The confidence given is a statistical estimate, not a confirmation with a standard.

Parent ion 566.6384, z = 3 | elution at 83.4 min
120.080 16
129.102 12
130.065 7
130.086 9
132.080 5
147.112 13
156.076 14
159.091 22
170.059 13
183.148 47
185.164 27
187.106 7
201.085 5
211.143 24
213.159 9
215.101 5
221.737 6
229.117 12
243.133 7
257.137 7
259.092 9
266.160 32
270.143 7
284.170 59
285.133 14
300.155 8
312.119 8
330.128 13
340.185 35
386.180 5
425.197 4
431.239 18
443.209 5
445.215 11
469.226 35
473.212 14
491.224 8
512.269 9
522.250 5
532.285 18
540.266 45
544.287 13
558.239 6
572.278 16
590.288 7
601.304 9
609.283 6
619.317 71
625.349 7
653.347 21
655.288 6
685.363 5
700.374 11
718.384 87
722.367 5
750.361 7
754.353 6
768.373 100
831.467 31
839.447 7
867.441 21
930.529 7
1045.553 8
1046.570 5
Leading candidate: PLEEALDVIVSTFHK - high, 99%
Mods: none | Molecular formula: C78H124N18O24 | Calculated monoisotopic mass: 1696.9036 Da | Precursor mass error: -6.0 ppm | Bond coverage: 13 of 14 | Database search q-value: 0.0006 | Source protein: Protein S100-A4 (S100a4, P07091) | Residues: 4-18 | Observed mass: 1696.893 Da | Residues the ladder does not order: P1-L2
Annotation: F immonium at 120.080 | y(1)-H2O at 129.102 | y(1)-NH3 at 130.086 | y(1) at 147.112 | a(2) at 183.148 | VI-CO internal at 185.164 | VS internal at 187.106 | EA internal at 201.085 | b(2) at 211.143 | VI internal at 213.159 | DV internal at 215.101 | LD internal at 229.117 | LE internal at 243.133 | FH-CO internal at 257.137 | EE internal at 259.092 | y(2)-H2O at 266.160 | y(2) at 284.170 | FH internal at 285.133 | ALD internal at 300.155 | EEA-H2O internal at 312.119 | EEA internal at 330.128 | b(3) at 340.185 | TFH internal at 386.180 | y(3) at 431.239 | LEEA internal at 443.209 | b(4) at 469.226 | STFH internal at 473.212 | a(5) at 512.269 | b(5)-H2O at 522.250 | y(4) at 532.285 | b(5) at 540.266 | y(5)-H2O at 601.304 | y(5) at 619.317 | a(6) at 625.349 | b(6) at 653.347 | y(6)-H2O at 700.374 | y(6) at 718.384 | b(7)-H2O at 750.361 | b(7) at 768.373 | y(7) at 831.467 | a(8) at 839.447 | b(8) at 867.441 | y(8) at 930.529 | y(9) at 1045.553

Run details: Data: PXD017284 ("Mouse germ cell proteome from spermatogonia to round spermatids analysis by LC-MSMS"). Organism(s): Mus musculus. Proteomic profiling of mouse male germ cells isolated at nine sub-stages of spermatogenesis, from spermatogonia through meiosis to round spermatids. Each sample's peptides were split into five high-pH fractions and each fraction was analysed three times. Conditions of this sample: material: male germ cells; fraction: fraction 4. Digested with trypsin. Fragmentation by HCD; spectra measured on Q Exactive HF.